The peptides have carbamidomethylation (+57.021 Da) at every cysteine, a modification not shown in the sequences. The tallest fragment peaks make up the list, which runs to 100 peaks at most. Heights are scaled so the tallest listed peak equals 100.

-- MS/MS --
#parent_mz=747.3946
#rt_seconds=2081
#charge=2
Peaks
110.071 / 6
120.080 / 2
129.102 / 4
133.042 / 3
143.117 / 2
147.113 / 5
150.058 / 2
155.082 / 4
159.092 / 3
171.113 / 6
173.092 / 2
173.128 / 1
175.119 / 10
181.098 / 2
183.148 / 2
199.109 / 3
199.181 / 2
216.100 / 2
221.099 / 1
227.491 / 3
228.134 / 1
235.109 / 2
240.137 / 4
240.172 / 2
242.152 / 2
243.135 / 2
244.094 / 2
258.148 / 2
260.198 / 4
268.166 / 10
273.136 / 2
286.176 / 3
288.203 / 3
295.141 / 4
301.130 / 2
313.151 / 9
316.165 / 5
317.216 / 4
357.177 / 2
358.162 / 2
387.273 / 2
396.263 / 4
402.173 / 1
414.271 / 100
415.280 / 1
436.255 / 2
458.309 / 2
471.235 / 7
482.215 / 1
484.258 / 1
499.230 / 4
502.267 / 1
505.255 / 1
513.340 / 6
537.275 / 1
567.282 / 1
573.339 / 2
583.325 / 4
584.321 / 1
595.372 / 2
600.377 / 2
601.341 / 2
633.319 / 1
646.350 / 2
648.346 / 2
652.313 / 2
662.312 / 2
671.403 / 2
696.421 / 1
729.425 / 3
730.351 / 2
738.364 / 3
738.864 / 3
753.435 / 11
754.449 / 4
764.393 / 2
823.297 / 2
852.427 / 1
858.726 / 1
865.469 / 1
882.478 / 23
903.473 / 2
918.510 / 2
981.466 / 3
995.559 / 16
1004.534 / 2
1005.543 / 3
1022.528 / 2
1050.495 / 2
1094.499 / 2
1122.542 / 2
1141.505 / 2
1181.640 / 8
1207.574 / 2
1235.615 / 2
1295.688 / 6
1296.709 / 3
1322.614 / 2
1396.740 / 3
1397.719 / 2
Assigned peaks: {"110.071": "imm. H", "159.092": "imm. W", "171.113": "a2", "175.119": "y1", "181.098": "b2-H2O", "199.109": "b2", "288.203": "y2", "295.141": "b3-H2O", "313.151": "b3", "387.273": "y3", "458.309": "y4", "471.235": "a4", "499.230": "b4", "595.372": "y5", "648.346": "y11++", "696.421": "y6", "753.435": "y7", "882.478": "y8", "995.559": "y9", "1181.640": "y10", "1295.688": "y11", "1396.740": "y12"}
Interpretation: PTNWIEGTHAVLR [secure]
Theoretical neutral mass: 1492.7787 Da
Bond coverage: 12 of 12
Observed mass: 1492.775 Da

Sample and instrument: The analysed material came from Bos taurus. Sample conditions: strain: Holstein; material: rumen epithelium. Peptides were generated by digestion with trypsin. Acquisition: HCD on Q Exactive HF.